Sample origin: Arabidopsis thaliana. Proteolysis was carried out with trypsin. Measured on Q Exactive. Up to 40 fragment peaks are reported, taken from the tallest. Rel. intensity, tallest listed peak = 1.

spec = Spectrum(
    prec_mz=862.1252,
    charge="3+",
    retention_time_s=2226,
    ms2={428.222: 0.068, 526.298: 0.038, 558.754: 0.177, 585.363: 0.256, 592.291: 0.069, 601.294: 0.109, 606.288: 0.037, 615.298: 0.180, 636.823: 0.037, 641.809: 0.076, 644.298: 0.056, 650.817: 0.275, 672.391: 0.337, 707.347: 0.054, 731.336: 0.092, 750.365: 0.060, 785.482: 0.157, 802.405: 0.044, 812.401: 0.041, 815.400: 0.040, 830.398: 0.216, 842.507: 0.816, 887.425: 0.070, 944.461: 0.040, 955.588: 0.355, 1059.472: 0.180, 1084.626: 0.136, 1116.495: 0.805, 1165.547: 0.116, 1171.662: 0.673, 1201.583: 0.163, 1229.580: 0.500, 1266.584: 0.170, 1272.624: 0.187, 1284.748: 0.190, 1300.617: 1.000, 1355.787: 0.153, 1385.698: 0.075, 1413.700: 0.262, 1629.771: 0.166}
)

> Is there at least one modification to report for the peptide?
No, none to report.

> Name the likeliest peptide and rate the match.
RVGDSESVGGDGLAISELGISPEIVK (prob. 99%)

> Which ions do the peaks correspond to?
| m/z | ion |
|---|---|
| 585.363 | y5 |
| 672.391 | y6 |
| 785.482 | y7 |
| 842.507 | y8 |
| 955.588 | y9 |
| 1084.626 | y10 |
| 1171.662 | y11 |
| 1284.748 | y12 |
| 1355.787 | y13 |
| 428.222 | b4 |
| 644.298 | b6 |
| 731.336 | b7 |
| 830.398 | b8 |
| 887.425 | b9 |
| 944.461 | b10 |
| 1059.472 | b11 |
| 1116.495 | b12 |
| 558.754 | b12(2+) |
| 1229.580 | b13 |
| 615.298 | b13(2+) |
| 1300.617 | b14 |
| 650.817 | b14(2+) |
| 1413.700 | b15 |
| 707.347 | b15(2+) |
| 1629.771 | b17 |
| 815.400 | b17(2+) |
| 812.401 | b8-H2O |
| 606.288 | b13-H2O(2+) |
| 641.809 | b14-H2O(2+) |
| 802.405 | a8 |
| 1201.583 | a13 |
| 1272.624 | a14 |

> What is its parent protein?
DEAD-box ATP-dependent RNA helicase 53, mitochondrial (RH53, Q9LUW5), residues 92 to 117 (other genes whose proteins hold it: 1).